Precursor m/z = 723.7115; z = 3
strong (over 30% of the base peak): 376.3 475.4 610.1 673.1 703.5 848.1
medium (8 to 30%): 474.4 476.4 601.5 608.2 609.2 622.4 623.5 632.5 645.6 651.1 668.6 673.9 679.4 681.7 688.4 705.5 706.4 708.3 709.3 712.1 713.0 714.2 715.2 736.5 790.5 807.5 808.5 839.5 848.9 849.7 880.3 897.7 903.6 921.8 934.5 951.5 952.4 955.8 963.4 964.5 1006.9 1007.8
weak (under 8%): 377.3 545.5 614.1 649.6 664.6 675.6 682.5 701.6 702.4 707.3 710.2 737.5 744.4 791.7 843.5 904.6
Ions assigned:
y1 376.3
y2 475.4
y3 622.4
y4 736.5
y5 807.5
y9(2+) 610.1
y10(2+) 645.6
y15(2+) 964.5
b8 951.5
b11(2+) 632.5
b15(2+) 848.1
b16(2+) 897.7
y5-NH3 790.5
b12-H2O(2+) 673.1
y1 13C 377.3
y4 13C 737.5
y5-NH3 13C 791.7
y5 13C 808.5
b8 13C 952.4
Candidates, best first:
1) LQFFDNDAPNTVANFVK[+229.1629]: very high, 99%
Elemental formula: C97[13C]4H150N23[15N]O29 | Calculated monoisotopic mass: 2168.1105 Da | Precursor error: +1.0 ppm | Explained intensity: 46% | Bond coverage: 9 of 16 | Protein's organism: Synechococcus elongatus | Residues whose order the peaks leave open: L1-Q2, F3-D7, P9-T11

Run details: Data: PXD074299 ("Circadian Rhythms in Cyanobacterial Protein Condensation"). The sample originates from Synechococcus elongatus PCC 7942 = FACHB-805. The sample: strain: PCC 7942; time: dawn; extract: insoluble pellet fraction. Proteolysis was carried out with trypsin. Spectra from Orbitrap Fusion Lumos, fragmentation method CID. Fragment masses are of low resolution, good to about 0.5 m/z.